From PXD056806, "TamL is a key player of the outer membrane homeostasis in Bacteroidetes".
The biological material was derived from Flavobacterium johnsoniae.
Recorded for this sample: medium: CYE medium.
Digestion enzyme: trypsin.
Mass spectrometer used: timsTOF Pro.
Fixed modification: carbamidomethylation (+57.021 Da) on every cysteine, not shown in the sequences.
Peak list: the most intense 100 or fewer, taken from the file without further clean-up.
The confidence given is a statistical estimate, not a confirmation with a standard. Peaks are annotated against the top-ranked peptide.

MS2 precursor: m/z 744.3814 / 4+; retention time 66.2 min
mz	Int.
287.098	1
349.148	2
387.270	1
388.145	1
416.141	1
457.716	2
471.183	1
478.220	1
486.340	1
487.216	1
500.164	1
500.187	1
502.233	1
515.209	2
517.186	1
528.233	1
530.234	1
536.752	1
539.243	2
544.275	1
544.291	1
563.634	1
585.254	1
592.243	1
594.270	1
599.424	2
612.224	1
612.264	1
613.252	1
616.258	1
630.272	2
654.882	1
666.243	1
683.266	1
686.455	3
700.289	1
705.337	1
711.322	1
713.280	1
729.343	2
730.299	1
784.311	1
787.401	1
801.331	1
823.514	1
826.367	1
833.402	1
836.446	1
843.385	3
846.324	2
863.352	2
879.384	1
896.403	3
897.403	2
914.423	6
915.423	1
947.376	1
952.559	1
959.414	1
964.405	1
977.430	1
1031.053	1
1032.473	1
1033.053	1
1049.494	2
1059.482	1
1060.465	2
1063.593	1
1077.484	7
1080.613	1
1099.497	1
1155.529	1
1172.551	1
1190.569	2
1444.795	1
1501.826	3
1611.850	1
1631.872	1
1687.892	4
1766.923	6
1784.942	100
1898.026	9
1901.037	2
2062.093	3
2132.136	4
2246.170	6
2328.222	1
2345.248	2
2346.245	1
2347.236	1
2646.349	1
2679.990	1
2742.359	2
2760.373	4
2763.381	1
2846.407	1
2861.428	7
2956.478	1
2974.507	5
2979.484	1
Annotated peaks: 387.270 = y3; 486.340 = y4; 599.424 = y5; 686.455 = y6; 823.514 = y7; 952.559 = y8; 1080.613 = y9; 1444.795 = y12; 1501.826 = y13; 544.291 = y14(3+); 1687.892 = y15; 1784.942 = y16; 1898.026 = y17; 1031.053 = y18(2+); 2132.136 = y19; 2246.170 = y20; 2345.248 = y21; 2760.373 = y25; 2861.428 = y26; 630.272 = b6; 729.343 = b7; 843.385 = b8; 914.423 = b9; 1077.484 = b10; 1190.569 = b11; 1063.593 = y9-17; 1766.923 = y16-18; 2328.222 = y21-17; 2742.359 = y25-18; 612.264 = b6-18; 613.252 = b6-17; 896.403 = b9-18; 1059.482 = b10-18; 1060.465 = b10-17; 1172.551 = b11-18; 1049.494 = a10; 2974.507 = precursor; 287.098 = int N(deam)GN; 349.148 = int NAY; 388.145 = int TN(deam)GN; 416.141 = int N(deam)GNE; 897.403 = b9-18+i; 915.423 = b9+i; 2346.245 = y21+i; 2347.236 = y21+2i
Candidate: LTN(deam)GNEVNAYIPGEGHNLQEHSIVLVR - 90%; alternatively LTNGN(deam)EVNAYIPGEGHNLQEHSIVLVR - 5%
Same sequence; the site is what is uncertain.
PTMs: deamidation on N3; Molecular formula: C129H204N38O43; Calculated mass: 2973.4944 Da; Explained intensity: 81%; From protein: Small ribosomal subunit protein uS12 (rpsL, A5FMY5); Residues the ladder does not order: N3-E6, H16-L18, L25-R27